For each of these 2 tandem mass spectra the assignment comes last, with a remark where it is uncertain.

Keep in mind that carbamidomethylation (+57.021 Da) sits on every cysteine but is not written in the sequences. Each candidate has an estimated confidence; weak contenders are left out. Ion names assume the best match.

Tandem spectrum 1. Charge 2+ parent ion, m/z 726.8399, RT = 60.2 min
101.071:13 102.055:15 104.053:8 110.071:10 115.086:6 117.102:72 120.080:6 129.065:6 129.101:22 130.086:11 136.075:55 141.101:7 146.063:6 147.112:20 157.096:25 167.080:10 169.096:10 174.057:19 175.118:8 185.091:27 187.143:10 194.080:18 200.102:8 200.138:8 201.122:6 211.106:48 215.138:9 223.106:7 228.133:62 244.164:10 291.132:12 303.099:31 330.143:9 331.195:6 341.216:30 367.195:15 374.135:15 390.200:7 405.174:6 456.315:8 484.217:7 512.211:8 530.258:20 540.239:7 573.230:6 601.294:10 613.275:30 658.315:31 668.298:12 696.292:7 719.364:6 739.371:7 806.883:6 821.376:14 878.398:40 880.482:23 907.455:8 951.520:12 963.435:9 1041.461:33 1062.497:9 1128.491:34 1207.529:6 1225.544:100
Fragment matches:
147.112,y1 +K
367.195,y3 +GY
530.258,y4 +Y
601.294,y5 +A
658.315,y6 +G
821.376,y7 +Y
878.398,y8 +G
1041.461,y9 +Y
1128.491,y10 +S
1225.544,y11 +P
613.275,y11^2+
228.133,b2 +VQ
129.101,y1-H2O
130.086,y1-NH3
1207.529,y11-H2O
668.298,y12-H2O^2+
211.106,b2-NH3
200.138,a2
129.065,internal-GA
157.096,internal-PS-CO
167.080,internal-PS-H2O
185.091,internal-PS
405.174,internal-PSYG
101.071,imm(Q)
136.075,imm(Y)
Proposed sequence: VQPSYGYGAYGYK [moderate, 75%]

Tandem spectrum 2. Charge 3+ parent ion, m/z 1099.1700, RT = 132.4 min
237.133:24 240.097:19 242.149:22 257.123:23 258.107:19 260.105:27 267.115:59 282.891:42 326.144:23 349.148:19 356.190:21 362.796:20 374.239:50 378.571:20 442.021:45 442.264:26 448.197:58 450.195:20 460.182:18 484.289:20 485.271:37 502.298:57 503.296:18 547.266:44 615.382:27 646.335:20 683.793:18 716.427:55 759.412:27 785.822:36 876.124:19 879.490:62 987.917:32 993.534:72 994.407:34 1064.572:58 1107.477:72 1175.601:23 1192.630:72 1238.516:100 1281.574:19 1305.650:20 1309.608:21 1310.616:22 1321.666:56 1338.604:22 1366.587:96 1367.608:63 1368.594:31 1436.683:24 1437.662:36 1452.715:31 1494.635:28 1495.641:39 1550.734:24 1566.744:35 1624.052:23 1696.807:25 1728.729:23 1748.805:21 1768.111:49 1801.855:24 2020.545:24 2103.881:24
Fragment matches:
374.239,y3 +NLK
502.298,y4 +Q
615.382,y5 +I
716.427,y6 +T
879.490,y7 +Y
993.534,y8 +N
1064.572,y9 +A
1192.630,y10 +Q
1321.666,y11 +E
1452.715,y12 +M
1566.744,y13 +N
994.407,b8
1107.477,b9 +L
1238.516,b10 +M
1366.587,b11 +Q
683.793,b11^2+
1494.635,b12 +Q
1728.729,b14 +SF
484.289,y4-H2O
485.271,y4-NH3
1175.601,y10-NH3
1696.807,y14-NH3
267.115,a2
240.097,internal-EQ-H2O
242.149,internal-IQ
257.123,internal-QQ
258.107,internal-EQ
260.105,internal-MQ
349.148,internal-SFN
356.190,internal-IQN
450.195,internal-ANYT
460.182,internal-MEQA
1495.641,b12 isotope
Proposed sequence: MYEGQRDNLMQQSFNMEQANYTIQNLK via the M+1 peak [weak, 55%] or MYEGQRDNLMQQSFN(deam)MEQANYTIQNLK [very weak, 20%] or MYEGQRDNLMQQ(deam)SFNMEQANYTIQNLK [very weak, 15%]
Species: Sparus aurata

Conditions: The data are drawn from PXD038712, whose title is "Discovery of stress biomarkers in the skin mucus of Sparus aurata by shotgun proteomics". The sample under study is from Sparus aurata. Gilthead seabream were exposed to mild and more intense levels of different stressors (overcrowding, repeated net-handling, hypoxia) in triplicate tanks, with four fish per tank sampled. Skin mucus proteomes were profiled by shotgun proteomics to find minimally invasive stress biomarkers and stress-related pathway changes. Sample details: material: skin mucus; treatment: hypoxia. The digestion used trypsin. The data come from Q Exactive.